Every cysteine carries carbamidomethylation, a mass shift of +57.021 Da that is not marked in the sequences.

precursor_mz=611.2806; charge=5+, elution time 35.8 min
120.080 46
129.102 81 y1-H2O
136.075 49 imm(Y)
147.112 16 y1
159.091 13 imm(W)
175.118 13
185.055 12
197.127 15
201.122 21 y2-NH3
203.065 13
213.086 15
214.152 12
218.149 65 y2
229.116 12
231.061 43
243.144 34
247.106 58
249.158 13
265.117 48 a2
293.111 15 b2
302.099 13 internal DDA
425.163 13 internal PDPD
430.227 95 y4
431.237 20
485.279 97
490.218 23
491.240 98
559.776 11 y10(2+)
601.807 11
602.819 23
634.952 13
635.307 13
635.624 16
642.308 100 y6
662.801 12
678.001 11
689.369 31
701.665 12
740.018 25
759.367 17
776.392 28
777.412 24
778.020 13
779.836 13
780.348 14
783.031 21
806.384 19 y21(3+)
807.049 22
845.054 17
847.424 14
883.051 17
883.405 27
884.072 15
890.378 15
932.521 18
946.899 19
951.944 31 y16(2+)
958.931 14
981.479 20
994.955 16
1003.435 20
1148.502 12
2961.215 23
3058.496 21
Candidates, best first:
  EYIDDAEDAKPEDWEKPEHIPDPDAK: highly likely, 90%
Matched intensity: 35%; Bonds covered: 8 of 25; Protein's organism: Caenorhabditis elegans; Neutral mass: 3051.367 Da

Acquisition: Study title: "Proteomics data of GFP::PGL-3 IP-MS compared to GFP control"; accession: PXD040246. Organism: Caenorhabditis elegans. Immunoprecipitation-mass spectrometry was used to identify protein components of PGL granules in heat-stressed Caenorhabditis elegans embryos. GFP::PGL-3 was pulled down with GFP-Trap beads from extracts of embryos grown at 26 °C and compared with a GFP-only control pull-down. Conditions of this sample: material: embryos; treatment: heat stress (26 °C); extract: GFP-Trap immunoprecipitation. The digestion used trypsin. How were the spectra acquired? On Orbitrap Exploris 480, using HCD.